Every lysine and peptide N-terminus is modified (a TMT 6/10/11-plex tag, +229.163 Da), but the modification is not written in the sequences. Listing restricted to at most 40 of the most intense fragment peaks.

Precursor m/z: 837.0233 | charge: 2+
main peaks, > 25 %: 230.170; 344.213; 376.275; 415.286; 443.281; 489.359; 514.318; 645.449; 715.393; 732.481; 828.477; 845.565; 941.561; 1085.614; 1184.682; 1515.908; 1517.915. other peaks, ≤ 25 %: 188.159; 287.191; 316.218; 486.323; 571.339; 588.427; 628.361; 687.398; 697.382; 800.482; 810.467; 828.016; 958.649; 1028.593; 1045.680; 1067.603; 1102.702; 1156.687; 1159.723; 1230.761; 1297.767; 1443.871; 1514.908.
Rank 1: GGVAGGSILSGVLK, firm
PTMs: only the fixed ones
Molecular formula: C69[13C]8H135N17[15N]2O21
Monoisotopic mass: 1672.0289 Da
Precursor mass error: +1.9 ppm
Intensity explained: 90%
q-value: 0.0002
Taxon: Drosophila melanogaster
Fragment annotation: 230.17 = tag ion; 287.19 = b1; 316.22 = a2; 344.21 = b2; 376.28 = y1; 415.29 = a3; 443.28 = b3; 486.32 = a4; 489.36 = y2; 514.32 = b4; 571.34 = b5; 588.43 = y3; 628.36 = b6; 645.45 = y4; 687.40 = a7; 697.38 = b7-H2O; 715.39 = b7; 732.48 = y5; 800.48 = a8; 810.47 = b8-H2O; 828.02 = prec-H2O++; 828.48 = b8; 845.57 = y6; 941.56 = b9; 958.65 = y7; 1028.59 = b10; 1045.68 = y8; 1067.60 = b11-H2O; 1085.61 = b11; 1102.70 = y9; 1156.69 = a12; 1159.72 = y10; 1184.68 = b12; 1230.76 = y11; 1297.77 = b13

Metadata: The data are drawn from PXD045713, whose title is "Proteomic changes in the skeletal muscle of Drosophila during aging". This sample is of Drosophila melanogaster origin. Sample details: run type: fraction series; strain: w1118; material: thorax (skeletal muscle), male; mixed conditions: age 1 week and 8 weeks; fraction: 10. The proteins had been digested by trypsin. Peptides were fragmented with HCD and the spectra were recorded on Orbitrap Fusion.